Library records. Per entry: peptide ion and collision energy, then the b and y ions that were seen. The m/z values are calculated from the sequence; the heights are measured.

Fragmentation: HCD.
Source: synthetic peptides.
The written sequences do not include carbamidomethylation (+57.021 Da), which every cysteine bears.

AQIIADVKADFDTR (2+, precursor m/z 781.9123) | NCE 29
175.119 5 y1
200.103 92 b2
276.167 100 y2
313.187 75 b3
391.194 2 y3
426.271 15 b4
426.714 2 y7²⁺
476.248 3 y8²⁺
497.308 6 b5
533.762 3 y9²⁺
538.262 16 y4
569.280 12 y10²⁺
612.335 10 b6
625.822 31 y11²⁺
653.289 7 y5
682.364 36 y12²⁺
711.404 6 b7
724.326 25 y6
746.394 5 y13²⁺
852.421 36 y7
910.536 3 b9
951.489 27 y8
1025.563 6 b10
1066.516 36 y9
1137.553 70 y10
1250.638 38 y11
1287.658 23 b12
1363.722 17 y12

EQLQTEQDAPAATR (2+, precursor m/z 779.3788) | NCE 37
175.119 17 y1
258.108 51 b2
276.167 10 y2
347.204 9 y3
371.193 8 b3
418.241 5 y4
515.294 59 y5
586.331 100 y6
701.358 24 y7
829.416 25 y8
958.459 25 y9
1059.506 45 y10
1187.565 14 y11
1300.649 11 y12

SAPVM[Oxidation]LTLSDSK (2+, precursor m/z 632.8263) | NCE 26
159.076 2 b2
234.145 3 y2
436.204 1 y4
549.288 1 y5
553.792 100 y10²⁺
589.310 2 y11²⁺
650.336 2 y6
763.420 2 y7
910.455 5 y8
1009.523 1 y9
1106.576 3 y10

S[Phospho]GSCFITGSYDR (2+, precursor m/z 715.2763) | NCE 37
175.119 31 y1
225.027 4 b2
290.146 3 y2
312.059 7 b3
453.209 5 y3
472.090 1 b4
540.241 8 y4
597.263 43 y5
698.310 100 y6
811.394 62 y7
958.463 40 y8
1118.494 19 y9

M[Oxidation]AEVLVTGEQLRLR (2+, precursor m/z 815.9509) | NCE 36
175.119 86 y1
219.080 86 b2
288.203 21 y2
348.122 93 b3
436.259 21 y7²⁺
447.191 43 b4
486.783 21 y8²⁺
536.317 14 y9²⁺
560.275 14 b5
592.859 36 y10²⁺
642.393 100 y11²⁺
685.447 29 y5
706.915 29 y12²⁺
742.433 79 y13²⁺
871.511 43 y7
972.559 86 y8
1071.627 71 y9
1184.711 50 y10
1283.779 14 y11

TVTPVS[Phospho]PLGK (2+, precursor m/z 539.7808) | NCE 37
147.113 44 y1
201.123 100 b2
204.134 26 y2
302.171 11 b3
389.199 41 y7²⁺
414.271 46 y4
439.723 10 y8²⁺
581.269 9 y5
777.391 22 y7
878.438 9 y8

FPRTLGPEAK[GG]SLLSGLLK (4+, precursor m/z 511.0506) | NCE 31
147.113 20 y1
187.144 2 y3²⁺
245.128 5 b2
259.171 5 y5²⁺
260.197 18 y2
315.713 4 y6²⁺
336.695 5 b6²⁺
373.281 5 y3
385.221 6 b7²⁺
430.302 22 y4
449.743 15 b8²⁺
457.273 3 y12³⁺
471.261 7 b12³⁺
485.261 8 b9²⁺
502.277 9 b4
517.334 100 y5
536.840 4 y9²⁺
572.358 10 y10²⁺
606.330 6 b10²⁺
615.361 21 b5
630.419 65 y6
632.042 18 y17³⁺
632.363 17 b17³⁺
649.846 13 b11²⁺
672.383 45 b6
685.406 12 y12²⁺
706.388 20 b12²⁺
713.917 7 y13²⁺
743.503 16 y7
830.535 24 y8
898.478 8 b8
969.515 9 b9